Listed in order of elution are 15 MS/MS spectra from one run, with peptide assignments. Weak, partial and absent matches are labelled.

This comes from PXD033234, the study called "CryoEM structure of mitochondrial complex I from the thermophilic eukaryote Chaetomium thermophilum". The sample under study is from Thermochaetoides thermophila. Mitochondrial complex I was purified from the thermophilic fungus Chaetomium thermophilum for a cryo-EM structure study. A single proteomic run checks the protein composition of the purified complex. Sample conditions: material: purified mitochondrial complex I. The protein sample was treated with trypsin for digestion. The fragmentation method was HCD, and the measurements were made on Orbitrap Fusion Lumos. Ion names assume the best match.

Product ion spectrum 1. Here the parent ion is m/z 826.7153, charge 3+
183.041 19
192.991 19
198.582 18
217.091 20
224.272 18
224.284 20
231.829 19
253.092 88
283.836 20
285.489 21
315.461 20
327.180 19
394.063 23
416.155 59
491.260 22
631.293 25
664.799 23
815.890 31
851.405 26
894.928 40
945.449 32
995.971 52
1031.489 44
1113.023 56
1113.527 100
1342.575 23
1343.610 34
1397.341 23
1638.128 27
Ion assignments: y5 at 491.260, y16 2+ at 815.890, y17 2+ +A at 851.405, y18 2+ +S at 894.928, y19 2+ +T at 945.449, y20 2+ +T at 995.971, y21 2+ +A at 1031.489, y22 2+ +Y at 1113.023, b2 +DH at 253.092, b3 +Y at 416.155, b14 at 1343.610, y22 2+ M+1 at 1113.527
Proposed sequence: DHYATTSAATVPGAEENRDSSAAR as its M+1 isotope
Confidence: 90%

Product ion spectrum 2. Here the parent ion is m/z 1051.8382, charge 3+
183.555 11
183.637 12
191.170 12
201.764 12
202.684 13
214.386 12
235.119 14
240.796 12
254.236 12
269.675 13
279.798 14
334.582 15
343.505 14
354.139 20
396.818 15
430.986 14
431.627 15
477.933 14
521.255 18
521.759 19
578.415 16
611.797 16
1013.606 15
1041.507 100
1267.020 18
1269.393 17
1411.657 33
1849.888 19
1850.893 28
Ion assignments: y10 at 1041.507, y10 2+ at 521.255, y14 at 1411.657, y18 at 1849.888, b3-NH3 at 354.139, y10 2+ M+1 at 521.759, y18 M+1 at 1850.893
Proposed sequence: QNQQTNLNPHQPQNVGAQNPGQQGDVQGR as its M+1 isotope
Confidence: 60%
Could also be: something else (40%)

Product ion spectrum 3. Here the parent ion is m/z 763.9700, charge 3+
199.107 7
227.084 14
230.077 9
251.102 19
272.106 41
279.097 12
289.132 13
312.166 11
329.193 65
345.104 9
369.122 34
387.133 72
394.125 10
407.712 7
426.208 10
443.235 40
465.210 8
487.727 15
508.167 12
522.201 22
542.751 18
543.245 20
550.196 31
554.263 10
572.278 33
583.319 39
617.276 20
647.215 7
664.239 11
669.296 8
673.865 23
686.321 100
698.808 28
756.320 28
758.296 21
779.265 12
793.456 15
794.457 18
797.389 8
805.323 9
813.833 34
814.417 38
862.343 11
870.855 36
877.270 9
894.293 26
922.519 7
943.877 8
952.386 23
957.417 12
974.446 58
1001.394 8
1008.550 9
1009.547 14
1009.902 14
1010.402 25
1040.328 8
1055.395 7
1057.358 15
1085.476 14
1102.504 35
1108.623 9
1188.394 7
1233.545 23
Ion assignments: y3 +PGR at 329.193, y4 +N at 443.235, y5 +E at 572.278, y6 +N at 686.321, y7 +K at 814.417, y7 2+ at 407.712, y8 +C(cam) at 974.446, y8 2+ at 487.727, y9 +Q at 1102.504, y10 +M at 1233.545, y10 2+ at 617.276, y11 2+ +Y at 698.808, y12 2+ +D at 756.320, y13 2+ +D at 813.833, y14 2+ +N at 870.855, y15 2+ +Y at 952.386, y16 2+ +D at 1009.902, b2 +C(pyrocam)K at 272.106, b3 +D at 387.133, b4 +Y at 550.196, b5 +N at 664.239, b6 +D at 779.265, b7 +D at 894.293, b8 +Y at 1057.358, b9 +M at 1188.394, y3-NH3 at 312.166, y4-NH3 at 426.208, y5-H2O at 554.263, y6-NH3 at 669.296, y7-NH3 at 797.389, y8-NH3 at 957.417, y9-NH3 at 1085.476, y9-H2O 2+ at 542.751, y9-NH3 2+ at 543.245, y13-NH3 2+ at 805.323, y14-NH3 2+ at 862.343, y15-NH3 2+ at 943.877, y16-NH3 2+ at 1001.394, b3-H2O at 369.122, b5-NH3 at 647.215, b7-NH3 at 877.270, b8-NH3 at 1040.328, a4 at 522.201, precursor-NH3 3+ at 758.296, int. ND at 230.077, int. DY-CO at 251.102, int. DY at 279.097, int. C(cam)K at 289.132, int. NDD at 345.104, int. DDY at 394.125, int. DYND at 508.167, y16 2+ M+1 at 1010.402
Proposed sequence: C(pyrocam)KDYNDDYMQC(cam)KNENPGR
Confidence: 75%
Could also be: something else (25%)

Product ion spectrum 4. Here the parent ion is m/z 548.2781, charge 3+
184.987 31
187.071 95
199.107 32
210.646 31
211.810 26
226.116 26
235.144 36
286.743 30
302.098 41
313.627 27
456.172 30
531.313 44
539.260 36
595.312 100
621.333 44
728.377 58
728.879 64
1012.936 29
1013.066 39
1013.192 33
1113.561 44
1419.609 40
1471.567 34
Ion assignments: y5 at 595.312, y9 at 1113.561, y10 2+ +K at 621.333, y12 2+ +DV at 728.377, b2 +DA at 187.071, b3 +D at 302.098, y5-CH4SO at 531.313, y12 2+ M+1 at 728.879
Proposed sequence: DADVKYQQVSTM(ox)IK as its M+1 isotope
Confidence: 90%

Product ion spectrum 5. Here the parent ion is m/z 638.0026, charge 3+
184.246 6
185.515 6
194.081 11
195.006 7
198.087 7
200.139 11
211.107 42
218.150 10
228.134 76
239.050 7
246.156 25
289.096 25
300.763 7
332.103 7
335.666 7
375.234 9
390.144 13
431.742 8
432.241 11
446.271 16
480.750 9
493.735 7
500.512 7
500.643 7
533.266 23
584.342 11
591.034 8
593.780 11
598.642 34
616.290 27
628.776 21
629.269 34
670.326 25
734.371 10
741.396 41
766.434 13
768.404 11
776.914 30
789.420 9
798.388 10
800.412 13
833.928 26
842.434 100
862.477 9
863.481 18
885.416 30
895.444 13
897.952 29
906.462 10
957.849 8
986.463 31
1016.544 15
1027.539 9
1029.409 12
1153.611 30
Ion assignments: y2 +AK at 218.150, y6 at 789.420, y8 +NI at 1016.544, y9 +H at 1153.611, y12 2+ +TQV at 741.396, y13 2+ +A at 776.914, y14 2+ +M at 842.434, y15 2+ +Q at 906.462, b2 +VQ at 228.134, b8 at 895.444, y13-NH3 2+ at 768.404, y14-NH3 2+ at 833.928, y15-NH3 2+ at 897.952, b2-NH3 at 211.107, a2 at 200.139
Proposed sequence: VQMATQVHNIWKEQAK as its M+1 isotope
Confidence: 99%

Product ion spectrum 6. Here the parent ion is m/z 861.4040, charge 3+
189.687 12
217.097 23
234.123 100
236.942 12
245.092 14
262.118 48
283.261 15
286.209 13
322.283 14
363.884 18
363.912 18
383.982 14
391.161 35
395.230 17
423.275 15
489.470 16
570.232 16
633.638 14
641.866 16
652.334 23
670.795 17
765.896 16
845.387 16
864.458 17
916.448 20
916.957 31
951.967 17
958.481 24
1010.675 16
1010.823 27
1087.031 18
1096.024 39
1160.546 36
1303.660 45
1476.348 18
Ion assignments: y3 +TFK at 395.230, y7 at 864.458, y12 at 1303.660, y12 2+ at 652.334, y14 2+ +QV at 765.896, y16 2+ +WD at 916.448, y17 2+ +A at 951.967, y21 2+ at 1096.024, y22 2+ +E at 1160.546, b2 +NF at 262.118, b3 +E at 391.161, b2-NH3 at 245.092, a2 at 234.123, y16 2+ M+1 at 916.957
Proposed sequence: NFEGGSSAWDQVGPGIDRTPDTFK as its M+1 isotope
Confidence: 90%

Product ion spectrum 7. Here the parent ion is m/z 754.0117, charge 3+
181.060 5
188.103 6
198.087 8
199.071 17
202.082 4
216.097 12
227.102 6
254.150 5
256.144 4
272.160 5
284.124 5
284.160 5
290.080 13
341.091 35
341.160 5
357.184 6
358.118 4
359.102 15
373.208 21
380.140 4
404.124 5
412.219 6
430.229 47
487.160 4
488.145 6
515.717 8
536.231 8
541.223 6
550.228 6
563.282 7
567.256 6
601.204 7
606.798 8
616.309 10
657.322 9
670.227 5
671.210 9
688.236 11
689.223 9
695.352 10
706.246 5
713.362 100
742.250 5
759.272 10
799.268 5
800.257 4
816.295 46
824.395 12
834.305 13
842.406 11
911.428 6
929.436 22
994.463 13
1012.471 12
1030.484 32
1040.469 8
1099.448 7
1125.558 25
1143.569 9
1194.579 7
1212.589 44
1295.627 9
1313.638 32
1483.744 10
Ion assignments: no assignments
Proposed sequence: unassigned

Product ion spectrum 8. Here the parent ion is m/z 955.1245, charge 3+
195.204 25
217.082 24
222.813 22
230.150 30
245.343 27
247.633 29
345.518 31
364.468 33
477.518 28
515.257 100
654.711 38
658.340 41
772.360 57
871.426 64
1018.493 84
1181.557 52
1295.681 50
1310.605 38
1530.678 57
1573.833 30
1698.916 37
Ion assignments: y4 at 515.257, y6 +QE at 772.360, y7 +V at 871.426, y8 +F at 1018.493, y9 +Y at 1181.557, y10 +E at 1310.605, y12 +GY at 1530.678, b2 +TK at 230.150, b6 at 658.340
Proposed sequence: TKEDAIAFAEKQGYEYFVQEPNER as its M+1 isotope
Confidence: 90%

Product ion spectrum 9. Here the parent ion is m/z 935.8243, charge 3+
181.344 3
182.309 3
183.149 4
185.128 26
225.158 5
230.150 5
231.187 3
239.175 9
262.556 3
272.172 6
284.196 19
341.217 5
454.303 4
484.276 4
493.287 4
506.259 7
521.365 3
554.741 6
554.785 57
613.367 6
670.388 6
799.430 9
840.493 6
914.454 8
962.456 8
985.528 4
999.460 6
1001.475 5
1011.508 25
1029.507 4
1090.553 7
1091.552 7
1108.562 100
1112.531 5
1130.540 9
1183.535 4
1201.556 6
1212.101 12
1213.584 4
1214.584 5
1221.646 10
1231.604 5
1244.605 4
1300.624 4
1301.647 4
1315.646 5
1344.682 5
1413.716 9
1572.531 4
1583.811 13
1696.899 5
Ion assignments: y5 at 613.367, y6 +G at 670.388, y7 +E at 799.430, y8 +D at 914.454, y9 +P at 1011.508, y9 2+ at 506.259, y10 +P at 1108.562, y10 2+ at 554.785, y11 +I at 1221.646, b2 +IA at 185.128, b3 +V at 284.196, b5 +VA at 454.303, b10 at 999.460, b12 +IT at 1213.584, b15 +KLE at 1583.811, b16 +I at 1696.899, y10-H2O at 1090.553, int. TK at 230.150, int. AVVA at 341.217, y10-H2O M+1 at 1091.552, b12 M+1 at 1214.584
Proposed sequence: IAVVAEEGDDITKLEIPPDEGPQQLK as its M+1 isotope
Confidence: 99%

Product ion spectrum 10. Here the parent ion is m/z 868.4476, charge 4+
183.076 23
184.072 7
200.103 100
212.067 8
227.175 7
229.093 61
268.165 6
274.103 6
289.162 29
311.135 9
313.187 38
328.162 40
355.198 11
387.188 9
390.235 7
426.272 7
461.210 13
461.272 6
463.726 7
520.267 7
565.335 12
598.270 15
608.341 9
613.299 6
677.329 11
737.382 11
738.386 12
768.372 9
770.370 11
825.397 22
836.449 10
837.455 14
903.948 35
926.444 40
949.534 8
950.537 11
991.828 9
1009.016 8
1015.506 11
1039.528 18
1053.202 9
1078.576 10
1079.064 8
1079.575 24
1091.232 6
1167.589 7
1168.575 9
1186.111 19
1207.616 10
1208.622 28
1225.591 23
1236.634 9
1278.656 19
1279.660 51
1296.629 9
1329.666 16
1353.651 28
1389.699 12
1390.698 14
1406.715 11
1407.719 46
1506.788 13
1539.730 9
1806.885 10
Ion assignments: y2 +NR at 289.162, y4 +GD at 461.210, y5 +H at 598.270, y7 +GI at 768.372, y8 +G at 825.397, y9 +T at 926.444, y9 2+ at 463.726, y10 +I at 1039.528, y10 2+ at 520.267, y11 +E at 1168.575, y12 +G at 1225.591, y12 2+ at 613.299, y13 +A at 1296.629, y14 +G at 1353.651, y14 2+ at 677.329, y15 +W at 1539.730, y15 2+ at 770.370, y18 +PGL at 1806.885, y18 2+ at 903.948, y20 2+ +PI at 1009.016, y23 2+ +PEK at 1186.111, y24 2+ +T at 1236.634, y26 2+ +GE at 1329.666, y29 3+ +SDI at 991.828, y30 3+ +A at 1015.506, y31 3+ +L at 1053.202, b2 +AQ at 200.103, b3 +I at 313.187, b4 +L at 426.272, b2-NH3 at 183.076, b21-H2O 2+ at 1078.576, b21-NH3 2+ at 1079.064, b24-NH3 2+ at 1207.616, int. IL at 227.175, int. IPG at 268.165, int. ASD at 274.103, int. PEK at 355.198, int. LASD at 387.188, int. PEKPI at 565.335, b21-NH3 2+ M+1 at 1079.575
Proposed sequence: AQILASDIGETPEKPIPGLWGAGEITGGIHGDNR as its M+1 isotope
Confidence: 99%

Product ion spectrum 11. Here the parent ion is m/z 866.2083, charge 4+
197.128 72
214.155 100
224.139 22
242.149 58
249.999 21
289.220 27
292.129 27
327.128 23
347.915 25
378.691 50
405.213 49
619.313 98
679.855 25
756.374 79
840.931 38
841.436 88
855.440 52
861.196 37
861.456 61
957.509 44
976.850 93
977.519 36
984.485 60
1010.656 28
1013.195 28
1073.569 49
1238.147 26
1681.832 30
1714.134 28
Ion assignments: y6 at 619.313, y7 +H at 756.374, y7 2+ at 378.691, y8 +V at 855.440, y9 +E at 984.485, y16 2+ at 840.931, b2 +QL at 242.149, b3 +Y at 405.213, b2-H2O at 224.139, a2 at 214.155, precursor-NH3 4+ at 861.196, int. YQ at 292.129, y16 2+ M+1 at 841.436
Proposed sequence: QLYQGPAQVLSEHLLTPASINTLEVHGATNTR as its M+3 isotope
Confidence: 55%
Could also be: something else (45%)

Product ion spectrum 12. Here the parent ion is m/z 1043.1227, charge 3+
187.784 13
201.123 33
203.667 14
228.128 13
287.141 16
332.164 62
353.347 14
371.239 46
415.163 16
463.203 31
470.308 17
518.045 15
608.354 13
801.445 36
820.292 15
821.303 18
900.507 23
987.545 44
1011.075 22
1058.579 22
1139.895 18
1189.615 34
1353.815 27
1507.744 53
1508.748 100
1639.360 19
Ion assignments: y3 +PVR at 371.239, y4 +V at 470.308, y7 +TTE at 801.445, y8 +V at 900.507, y9 +S at 987.545, y10 +A at 1058.579, y11 +M at 1189.615, b7 at 820.292, b7 M+1 at 821.303
Proposed sequence: ELDC(cam)GNMPGC(cam)DLASEESAMASVTTEVPVR as its M+2 isotope
Confidence: 90%

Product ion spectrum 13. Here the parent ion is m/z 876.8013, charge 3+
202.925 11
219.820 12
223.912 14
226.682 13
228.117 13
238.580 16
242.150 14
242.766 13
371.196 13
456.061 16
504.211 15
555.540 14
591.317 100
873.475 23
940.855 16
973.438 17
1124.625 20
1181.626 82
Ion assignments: y9 at 873.475, y12 +PPN at 1181.626, y12 2+ at 591.317, b2 +LQ at 242.150, int. PAYGD at 504.211
Proposed sequence: LQLGPAYGDFLASLPPNPSTSALAAR as its M+1 isotope
Confidence: 60%
Could also be: something else (40%)

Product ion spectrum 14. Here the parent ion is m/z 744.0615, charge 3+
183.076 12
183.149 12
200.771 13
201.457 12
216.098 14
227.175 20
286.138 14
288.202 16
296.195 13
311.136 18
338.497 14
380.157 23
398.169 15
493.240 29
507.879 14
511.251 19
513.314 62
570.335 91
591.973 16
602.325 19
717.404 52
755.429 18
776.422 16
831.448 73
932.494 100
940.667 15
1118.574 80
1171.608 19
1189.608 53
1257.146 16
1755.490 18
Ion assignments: y2 +LR at 288.202, y4 +PQ at 513.314, y5 +G at 570.335, y6 +F at 717.404, y7 +N at 831.448, y8 +T at 932.494, y9 +W at 1118.574, y10 +A at 1189.608, b7 at 755.429, y10-H2O at 1171.608, b2-H2O at 183.076, b3-H2O at 311.136, b4-H2O at 398.169, b5-H2O at 511.251, int. QS at 216.098, int. LL at 227.175, int. EGV at 286.138
Proposed sequence: EAQSLLIEGVAWTNFGPQLR as its M+1 isotope
Confidence: 90%

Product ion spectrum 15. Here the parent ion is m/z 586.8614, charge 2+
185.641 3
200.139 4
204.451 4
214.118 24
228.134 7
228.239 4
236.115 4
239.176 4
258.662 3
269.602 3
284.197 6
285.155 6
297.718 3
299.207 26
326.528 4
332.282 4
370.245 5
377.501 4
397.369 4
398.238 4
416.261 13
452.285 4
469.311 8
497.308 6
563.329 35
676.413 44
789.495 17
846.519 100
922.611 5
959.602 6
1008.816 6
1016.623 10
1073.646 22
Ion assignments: y4 at 416.261, y5 +F at 563.329, y6 +L at 676.413, y7 +L at 789.495, y8 +G at 846.519, y9 +I at 959.602, y10 +G at 1016.623, y11 +G at 1073.646, b3 +VGG at 214.118, b6 +IGL at 497.308, a6 at 469.311, int. GGI at 228.134, int. IGL at 284.197, int. GGIG at 285.155
Proposed sequence: VGGIGLLFAAVR
Confidence: 99%